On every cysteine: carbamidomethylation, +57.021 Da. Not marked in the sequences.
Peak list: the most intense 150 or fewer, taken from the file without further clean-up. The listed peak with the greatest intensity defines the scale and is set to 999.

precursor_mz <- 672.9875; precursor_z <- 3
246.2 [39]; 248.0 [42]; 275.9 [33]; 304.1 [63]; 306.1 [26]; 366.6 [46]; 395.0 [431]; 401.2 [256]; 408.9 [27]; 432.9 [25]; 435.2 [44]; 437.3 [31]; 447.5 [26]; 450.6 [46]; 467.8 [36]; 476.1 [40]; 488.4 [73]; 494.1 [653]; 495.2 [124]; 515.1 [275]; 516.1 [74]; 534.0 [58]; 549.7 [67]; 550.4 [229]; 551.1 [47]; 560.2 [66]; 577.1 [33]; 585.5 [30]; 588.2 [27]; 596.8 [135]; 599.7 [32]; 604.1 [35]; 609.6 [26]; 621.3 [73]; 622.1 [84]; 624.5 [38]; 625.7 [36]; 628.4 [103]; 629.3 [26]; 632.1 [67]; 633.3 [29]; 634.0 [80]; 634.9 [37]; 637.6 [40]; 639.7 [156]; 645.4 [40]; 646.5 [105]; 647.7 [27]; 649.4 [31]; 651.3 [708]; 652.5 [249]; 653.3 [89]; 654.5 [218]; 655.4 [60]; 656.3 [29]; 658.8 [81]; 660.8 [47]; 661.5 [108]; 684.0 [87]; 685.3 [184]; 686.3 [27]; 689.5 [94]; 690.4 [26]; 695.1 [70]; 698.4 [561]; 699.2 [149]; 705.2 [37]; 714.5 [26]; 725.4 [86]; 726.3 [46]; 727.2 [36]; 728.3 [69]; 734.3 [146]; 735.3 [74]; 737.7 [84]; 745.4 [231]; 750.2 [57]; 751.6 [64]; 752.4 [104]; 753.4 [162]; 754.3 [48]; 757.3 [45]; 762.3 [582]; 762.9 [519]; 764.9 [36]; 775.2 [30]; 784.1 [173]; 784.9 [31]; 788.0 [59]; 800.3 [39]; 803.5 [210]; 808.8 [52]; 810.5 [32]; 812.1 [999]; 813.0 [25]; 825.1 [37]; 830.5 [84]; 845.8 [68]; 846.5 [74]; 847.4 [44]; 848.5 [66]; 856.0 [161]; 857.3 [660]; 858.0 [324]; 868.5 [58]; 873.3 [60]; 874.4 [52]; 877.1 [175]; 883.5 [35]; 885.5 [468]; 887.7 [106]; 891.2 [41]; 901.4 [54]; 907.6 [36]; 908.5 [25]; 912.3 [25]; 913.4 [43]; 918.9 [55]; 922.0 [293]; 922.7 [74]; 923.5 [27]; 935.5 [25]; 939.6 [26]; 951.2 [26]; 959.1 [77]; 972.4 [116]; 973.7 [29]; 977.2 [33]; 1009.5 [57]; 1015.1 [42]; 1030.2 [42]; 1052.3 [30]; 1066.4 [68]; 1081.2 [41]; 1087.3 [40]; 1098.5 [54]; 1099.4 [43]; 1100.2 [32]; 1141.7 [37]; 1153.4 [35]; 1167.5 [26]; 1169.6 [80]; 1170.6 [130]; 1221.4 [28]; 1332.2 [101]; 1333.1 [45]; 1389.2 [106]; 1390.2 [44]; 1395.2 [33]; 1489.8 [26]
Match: [Carbamyl]-GFFVQPTVFSNVTDEMR, probability 0.85
Mods: carbamylation on the N-terminus; Error: -0.2 ppm; Intensity explained: 37%; Backbone bonds with an ion: 12 of 16; Residues whose order the peaks leave open: G1-F2, P6-V8, S10-N11
Interpreted peaks: y14^2 = 812.1; y5 = 651.3; b4 = 494.1; y13^2 = 762.3; y12^2 = 698.4; y15^2 = 885.5; b3 = 395.0; b16^2 = 922.0; y13-18^2 = 753.4; b13^2 = 734.3; b4+i = 495.2; y12-18^2 = 689.5; b12^2 = 684.0; b13-18^2 = 725.4; b5 = 622.1; b9 = 1066.4; y6 = 750.2; y9 = 1098.5; y3 = 435.2; y9+i = 1099.4; b2 = 248.0; y2 = 306.1

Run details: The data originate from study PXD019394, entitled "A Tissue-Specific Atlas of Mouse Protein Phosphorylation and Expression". In terms of species, the sample is from Mus musculus. Recorded for this sample: run type: fraction series; material: testis; extract: phosphopeptides, SCX-IMAC enrichment; fraction: 2. The proteins underwent trypsin digestion. MS/MS on LTQ Orbitrap, fragmentation by CID. Low-resolution MS/MS; allow 0.5 m/z on fragment masses.